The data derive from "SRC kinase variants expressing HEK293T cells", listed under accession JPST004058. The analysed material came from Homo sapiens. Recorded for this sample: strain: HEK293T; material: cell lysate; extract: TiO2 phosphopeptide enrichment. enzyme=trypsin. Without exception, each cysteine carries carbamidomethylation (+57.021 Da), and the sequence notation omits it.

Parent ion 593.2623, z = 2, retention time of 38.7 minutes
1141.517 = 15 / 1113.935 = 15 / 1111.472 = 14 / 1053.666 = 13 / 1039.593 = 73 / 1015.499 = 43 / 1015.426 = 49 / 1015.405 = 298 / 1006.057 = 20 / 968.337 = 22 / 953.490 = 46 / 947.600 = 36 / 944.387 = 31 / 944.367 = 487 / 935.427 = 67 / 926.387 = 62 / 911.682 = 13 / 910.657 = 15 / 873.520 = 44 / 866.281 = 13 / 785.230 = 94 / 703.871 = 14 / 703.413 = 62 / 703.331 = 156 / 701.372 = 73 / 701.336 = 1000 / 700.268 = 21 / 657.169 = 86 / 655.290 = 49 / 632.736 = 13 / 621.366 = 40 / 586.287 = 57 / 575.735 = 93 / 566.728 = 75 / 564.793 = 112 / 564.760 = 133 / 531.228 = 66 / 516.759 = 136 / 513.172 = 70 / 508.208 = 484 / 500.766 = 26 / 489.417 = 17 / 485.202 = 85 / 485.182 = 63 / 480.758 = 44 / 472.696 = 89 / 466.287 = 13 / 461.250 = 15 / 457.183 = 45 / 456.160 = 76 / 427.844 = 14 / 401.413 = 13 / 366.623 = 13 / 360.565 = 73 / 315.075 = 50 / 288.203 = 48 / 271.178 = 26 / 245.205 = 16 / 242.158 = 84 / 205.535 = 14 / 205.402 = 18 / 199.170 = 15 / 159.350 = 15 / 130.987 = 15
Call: GLAY[Phospho]GLY[Phospho]LR
Probability correct: 98%
Modifications: phosphorylation on Y4 and phosphorylation on Y7 | Chemical formula: C49H78N12O18P2 | Calculated mass: 1184.5032 Da | Error: +5.7 ppm | Explained intensity: 55% | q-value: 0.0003 | Taxon: Homo sapiens
Ions assigned:
mz,ion
701.336,y5
944.367,y6
508.208,y7(2+)
1015.405,y7
472.696,y6(2+)
657.169,internal Y[Phospho]GLY[Phospho]
531.228,y3
485.182,b4
315.075,internal AY[Phospho]
655.290,b6
288.203,y2
457.183,a4
271.178,y2-NH3
1111.472,y8-NH3